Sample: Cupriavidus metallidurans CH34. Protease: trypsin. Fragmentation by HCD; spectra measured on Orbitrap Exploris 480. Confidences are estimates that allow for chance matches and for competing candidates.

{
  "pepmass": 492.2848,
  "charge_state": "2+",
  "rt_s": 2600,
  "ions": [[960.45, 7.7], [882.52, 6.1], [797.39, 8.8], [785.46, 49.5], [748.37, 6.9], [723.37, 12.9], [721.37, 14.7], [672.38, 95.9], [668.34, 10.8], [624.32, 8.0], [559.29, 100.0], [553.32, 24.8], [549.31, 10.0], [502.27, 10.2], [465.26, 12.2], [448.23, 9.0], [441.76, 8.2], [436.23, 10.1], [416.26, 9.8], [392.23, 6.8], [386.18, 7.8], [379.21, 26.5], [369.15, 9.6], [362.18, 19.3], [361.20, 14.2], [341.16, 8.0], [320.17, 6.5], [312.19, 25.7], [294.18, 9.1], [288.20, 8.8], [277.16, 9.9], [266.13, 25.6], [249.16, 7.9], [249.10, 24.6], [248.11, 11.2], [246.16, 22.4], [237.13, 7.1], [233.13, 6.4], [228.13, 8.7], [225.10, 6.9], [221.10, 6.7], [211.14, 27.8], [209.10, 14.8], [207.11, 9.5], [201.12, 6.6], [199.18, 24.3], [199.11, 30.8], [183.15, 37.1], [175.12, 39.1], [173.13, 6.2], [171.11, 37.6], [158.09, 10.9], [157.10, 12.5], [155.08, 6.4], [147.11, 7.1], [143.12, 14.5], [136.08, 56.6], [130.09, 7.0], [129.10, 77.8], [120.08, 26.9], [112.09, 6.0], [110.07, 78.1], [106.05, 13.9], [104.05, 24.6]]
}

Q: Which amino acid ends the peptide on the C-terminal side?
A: R = arginine.

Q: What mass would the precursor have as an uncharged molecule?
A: Neutral mass = 2 × (m/z − 1.00728) = 982.555 Da.

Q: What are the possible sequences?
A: TPLLGVNNR (99%)

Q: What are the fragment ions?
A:
ion	m/z
y1	175.12
y4	502.27
y5	559.29
y6	672.38
y7	785.46
y8	882.52
y8^2+	441.76
b2	199.11
b3	312.19
y1-17	158.09
y3-17	386.18
b3-18	294.18
a2	171.11
immonium R-17	112.09

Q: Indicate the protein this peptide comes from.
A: Indole-3-glycerol phosphate synthase (trpC, Q1LIH3), residues 193 to 201.

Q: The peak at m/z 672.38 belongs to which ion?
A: Peak at m/z 672.38, assigned y6: the last 6 residues (LGVNNR), charge 1+.

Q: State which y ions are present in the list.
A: y1, y4, y5, y6, y7 and y8.

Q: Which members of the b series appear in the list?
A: b2 and b3.